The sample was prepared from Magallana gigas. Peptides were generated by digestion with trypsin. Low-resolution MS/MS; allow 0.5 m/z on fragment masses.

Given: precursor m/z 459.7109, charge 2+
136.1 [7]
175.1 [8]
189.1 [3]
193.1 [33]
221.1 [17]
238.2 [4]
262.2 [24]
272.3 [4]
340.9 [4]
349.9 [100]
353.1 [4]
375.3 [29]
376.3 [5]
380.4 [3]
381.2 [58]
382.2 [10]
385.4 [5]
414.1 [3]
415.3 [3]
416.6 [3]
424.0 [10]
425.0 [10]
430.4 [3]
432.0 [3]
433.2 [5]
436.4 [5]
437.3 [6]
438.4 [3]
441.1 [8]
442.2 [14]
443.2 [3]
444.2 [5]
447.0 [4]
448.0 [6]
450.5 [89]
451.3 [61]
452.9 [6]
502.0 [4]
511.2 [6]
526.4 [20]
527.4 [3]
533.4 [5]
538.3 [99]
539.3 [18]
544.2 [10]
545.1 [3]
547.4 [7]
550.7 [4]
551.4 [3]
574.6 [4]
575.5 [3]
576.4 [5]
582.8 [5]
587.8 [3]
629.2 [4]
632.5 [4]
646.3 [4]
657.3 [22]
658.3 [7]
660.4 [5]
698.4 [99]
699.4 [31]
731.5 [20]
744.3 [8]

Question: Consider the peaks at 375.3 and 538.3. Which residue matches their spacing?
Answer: Difference 163.0, in line with tyrosine (Y) (residue mass 163.1).

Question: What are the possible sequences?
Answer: GYC(cam)YISR
P(correct): 99%

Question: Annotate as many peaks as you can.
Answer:
m/z 175.1: y1
m/z 262.2: y2
m/z 375.3: y3
m/z 538.3: y4
m/z 698.4: y5
m/z 349.9: y5^2
m/z 221.1: b2
m/z 381.2: b3
m/z 544.2: b4
m/z 657.3: b5
m/z 744.3: b6
m/z 193.1: a2
m/z 353.1: a3
m/z 450.5: parent-H2O^2
m/z 136.1: imm Y
m/z 376.3: y3 13C
m/z 382.2: b3 13C
m/z 539.3: y4 13C
m/z 545.1: b4 13C
m/z 658.3: b5 13C
m/z 699.4: y5 13C

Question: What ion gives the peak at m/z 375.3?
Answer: m/z 375.3 corresponds to y3, i.e. the last 3 residues (ISR), charge 1+.